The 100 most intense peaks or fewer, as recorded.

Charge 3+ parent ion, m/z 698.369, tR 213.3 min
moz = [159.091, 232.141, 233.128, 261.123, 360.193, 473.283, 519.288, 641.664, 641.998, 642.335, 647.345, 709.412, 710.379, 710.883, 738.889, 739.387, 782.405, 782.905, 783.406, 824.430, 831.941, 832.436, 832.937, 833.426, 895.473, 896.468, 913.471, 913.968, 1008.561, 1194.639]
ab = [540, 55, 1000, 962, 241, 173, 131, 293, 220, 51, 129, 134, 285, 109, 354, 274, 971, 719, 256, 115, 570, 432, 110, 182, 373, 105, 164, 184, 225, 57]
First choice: GLPYVSGPQWLADHVLQGR
Chance of being right: 99%
PTMs: none | Molecular formula: C96H145N27O26 | Intensity explained: 94% | Protein's organism: Pseudomonas putida | Measured neutral mass: 2092.085 Da | Order taken from the database: G1-L2, P8-Q9, H14-V15, L16-Q17, G18-R19
Fragment matches: 233.128 -> int. PY-CO, 782.405 -> y14++, 261.123 -> int. PY, 782.905 -> y14++ isotope, 831.941 -> y15++, 159.091 -> imm W, 832.436 -> y15++ isotope, 895.473 -> y8, 738.889 -> y13++, 641.664 -> y17+++, 710.379 -> y12++, 739.387 -> y13++ isotope, 783.406 -> y14++ 2nd isotope, 360.193 -> int. PYV, 1008.561 -> y9, 641.998 -> y17+++ isotope, 913.968 -> y16++ isotope, 473.283 -> y4, 913.471 -> y16++, 709.412 -> y6, 824.430 -> y7, 832.937 -> y15++ 2nd isotope, 710.883 -> y12++ isotope, 1194.639 -> y10, 232.141 -> y2, 642.335 -> y17+++ 2nd isotope

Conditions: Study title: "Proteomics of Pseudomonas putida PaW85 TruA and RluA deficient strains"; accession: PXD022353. Sampled organism(s): Pseudomonas putida KT2440. Recorded for this sample: strain: PaW85 (KT2440 isogenic); material: whole cells; genotype: truA deletion; medium: M9 glucose + casamino acids; time: mid-log phase. Digestion: trypsin. What were the spectra measured on? LTQ Orbitrap XL.